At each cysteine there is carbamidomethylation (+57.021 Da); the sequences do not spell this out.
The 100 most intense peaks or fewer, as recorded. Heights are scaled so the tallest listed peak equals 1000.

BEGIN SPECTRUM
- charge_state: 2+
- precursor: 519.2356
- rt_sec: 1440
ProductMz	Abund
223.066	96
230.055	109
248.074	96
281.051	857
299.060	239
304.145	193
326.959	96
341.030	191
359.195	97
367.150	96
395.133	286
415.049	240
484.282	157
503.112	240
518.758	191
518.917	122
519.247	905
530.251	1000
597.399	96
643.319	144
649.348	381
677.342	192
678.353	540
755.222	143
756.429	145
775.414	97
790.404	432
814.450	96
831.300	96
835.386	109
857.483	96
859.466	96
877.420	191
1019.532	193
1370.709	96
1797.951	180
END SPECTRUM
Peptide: CSFLPEER
Certainty: 0.99
Other candidates: -
Modified residues: only the fixed ones; Molecular formula: C44H68N12O15S; Share of listed intensity explained: 28%; Bonds covered: 4 of 7; Neutral mass: 1036.457 Da
Ions assigned:
m/z 230.055: b2-H2O
m/z 248.074: b2
m/z 367.150: a3
m/z 395.133: b3
m/z 530.251: y4
m/z 643.319: y5
m/z 790.404: y6
m/z 877.420: y7

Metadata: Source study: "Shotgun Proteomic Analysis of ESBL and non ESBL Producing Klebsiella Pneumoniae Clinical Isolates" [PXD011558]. Species of origin: Klebsiella pneumoniae subsp. pneumoniae KP5-1. Digestion was done with trypsin. Mass spectrometer used: TripleTOF 5600.